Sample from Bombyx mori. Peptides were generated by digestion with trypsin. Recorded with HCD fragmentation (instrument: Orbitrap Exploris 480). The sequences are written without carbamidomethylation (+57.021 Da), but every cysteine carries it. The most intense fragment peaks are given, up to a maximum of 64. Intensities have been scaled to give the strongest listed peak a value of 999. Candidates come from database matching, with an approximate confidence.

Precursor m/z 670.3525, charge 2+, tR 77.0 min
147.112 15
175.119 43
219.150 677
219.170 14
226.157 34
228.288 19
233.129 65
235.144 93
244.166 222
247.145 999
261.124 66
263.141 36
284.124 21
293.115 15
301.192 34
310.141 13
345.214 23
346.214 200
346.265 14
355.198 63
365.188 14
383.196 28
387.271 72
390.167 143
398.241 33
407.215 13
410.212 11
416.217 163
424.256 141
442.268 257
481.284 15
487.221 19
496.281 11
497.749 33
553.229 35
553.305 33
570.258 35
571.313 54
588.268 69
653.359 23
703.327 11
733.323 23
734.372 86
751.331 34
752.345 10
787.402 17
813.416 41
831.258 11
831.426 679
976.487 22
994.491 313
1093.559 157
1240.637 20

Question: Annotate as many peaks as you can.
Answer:
y1 +K	147.112
y2 +P	244.166
y3 +T	345.214
y4 +P	442.268
y5 +E	571.313
y6 +Y	734.372
y7 +P	831.426
y7^2	416.217
y8 +Y	994.491
y8^2	497.749
y9 +V	1093.559
y10 +F	1240.637
b2 +VF	247.145
b3 +V	346.214
y2-18	226.157
y4-18	424.256
y7-18	813.416
y7-18^2	407.215
y8-18	976.487
a2	219.150
internal YP-28	233.129
internal VY-28	235.144
internal YP	261.124
internal VY	263.141
internal YE	293.115
internal PYE	390.167
internal PYEP	487.221
internal YPYE	553.229
internal PYEPT	588.268

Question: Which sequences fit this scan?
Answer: VFVYPYEPTPK
P(correct): 99%